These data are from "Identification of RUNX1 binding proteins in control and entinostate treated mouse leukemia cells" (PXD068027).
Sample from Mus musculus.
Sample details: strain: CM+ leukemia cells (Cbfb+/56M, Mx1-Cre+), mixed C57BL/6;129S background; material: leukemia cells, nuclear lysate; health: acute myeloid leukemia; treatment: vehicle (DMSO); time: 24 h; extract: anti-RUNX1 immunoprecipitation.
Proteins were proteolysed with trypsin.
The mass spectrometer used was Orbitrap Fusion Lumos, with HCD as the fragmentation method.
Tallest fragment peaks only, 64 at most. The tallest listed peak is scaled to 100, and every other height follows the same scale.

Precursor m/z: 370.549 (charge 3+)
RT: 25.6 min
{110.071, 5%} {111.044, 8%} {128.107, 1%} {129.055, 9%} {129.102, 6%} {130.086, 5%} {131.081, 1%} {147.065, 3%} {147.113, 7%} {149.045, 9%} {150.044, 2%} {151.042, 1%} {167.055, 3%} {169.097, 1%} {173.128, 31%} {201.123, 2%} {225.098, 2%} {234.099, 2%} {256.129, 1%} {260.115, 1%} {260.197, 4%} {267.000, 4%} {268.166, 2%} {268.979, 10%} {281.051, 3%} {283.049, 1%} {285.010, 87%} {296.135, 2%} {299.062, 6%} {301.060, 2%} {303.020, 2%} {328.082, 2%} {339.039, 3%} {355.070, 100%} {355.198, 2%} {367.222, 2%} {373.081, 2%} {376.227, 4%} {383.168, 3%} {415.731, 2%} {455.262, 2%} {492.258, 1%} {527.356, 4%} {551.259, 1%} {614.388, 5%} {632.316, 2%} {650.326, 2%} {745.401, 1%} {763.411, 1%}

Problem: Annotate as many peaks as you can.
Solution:
y1 +K: 147.113
y2 +L: 260.197
y5 +PAV: 527.356
y6 +S: 614.388
y7++ +H: 376.227
y9++ +GT: 455.262
b2 +SL: 201.123
y1-H2O: 129.102
y1-NH3: 130.086
y7-H2O++: 367.222
a2: 173.128
immonium H: 110.071

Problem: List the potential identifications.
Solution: SLGTHSPAVLK - firm

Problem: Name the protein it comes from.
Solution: Proliferation marker protein Ki-67 (Mki67, E9PVX6), residues 498 to 508.

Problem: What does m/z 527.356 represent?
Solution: The m/z 527.356 peak is y5, meaning the last 5 residues (PAVLK), charge 1+.

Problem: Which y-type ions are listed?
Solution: y1, y2, y5, y6, y7 and y9.